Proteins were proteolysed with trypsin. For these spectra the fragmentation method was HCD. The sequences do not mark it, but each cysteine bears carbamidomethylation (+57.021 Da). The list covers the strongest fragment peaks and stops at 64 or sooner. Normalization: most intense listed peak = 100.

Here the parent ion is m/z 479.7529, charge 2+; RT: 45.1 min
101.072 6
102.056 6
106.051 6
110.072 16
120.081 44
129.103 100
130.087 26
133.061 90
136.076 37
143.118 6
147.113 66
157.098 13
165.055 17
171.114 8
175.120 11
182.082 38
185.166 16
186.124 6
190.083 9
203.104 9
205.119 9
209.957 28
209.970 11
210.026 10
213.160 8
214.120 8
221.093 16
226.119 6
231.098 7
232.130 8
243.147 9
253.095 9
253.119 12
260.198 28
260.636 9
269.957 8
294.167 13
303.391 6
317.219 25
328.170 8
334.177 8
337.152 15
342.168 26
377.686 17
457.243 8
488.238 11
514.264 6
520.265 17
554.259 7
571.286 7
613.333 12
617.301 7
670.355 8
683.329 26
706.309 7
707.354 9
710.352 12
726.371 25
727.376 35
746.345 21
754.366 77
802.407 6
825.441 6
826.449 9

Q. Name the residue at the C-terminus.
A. Asparagine, written N.

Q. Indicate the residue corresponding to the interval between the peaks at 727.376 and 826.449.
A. The spacing of 99.073 matches valine (V), whose residue mass is 99.068.

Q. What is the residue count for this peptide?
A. 9 residues in total.

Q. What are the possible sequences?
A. GVNKDVNVN
ID confidence: 98%

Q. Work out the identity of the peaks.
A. {"133.061": "y1", "232.130": "y2", "802.407": "y7", "157.098": "b2", "514.264": "b5", "613.333": "b6", "727.376": "b7", "826.449": "b8", "214.120": "y2-18", "670.355": "y6-18", "710.352": "b7-17", "129.103": "a2", "243.147": "a3", "457.243": "int. VNKD"}

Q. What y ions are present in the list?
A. y1, y2 and y7.

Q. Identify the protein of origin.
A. DnaJ homolog l(2)tid, mitochondrial (l(2)tid, Q27237), residues 214 to 222; it is shared, with other genes numbering 3.

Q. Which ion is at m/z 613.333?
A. What appears at m/z 613.333 is b6, namely the first 6 residues (GVNKDV), charge 1+.

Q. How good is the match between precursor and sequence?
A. Taking 479.7513 as the calculated m/z, the error equals +3.4 ppm.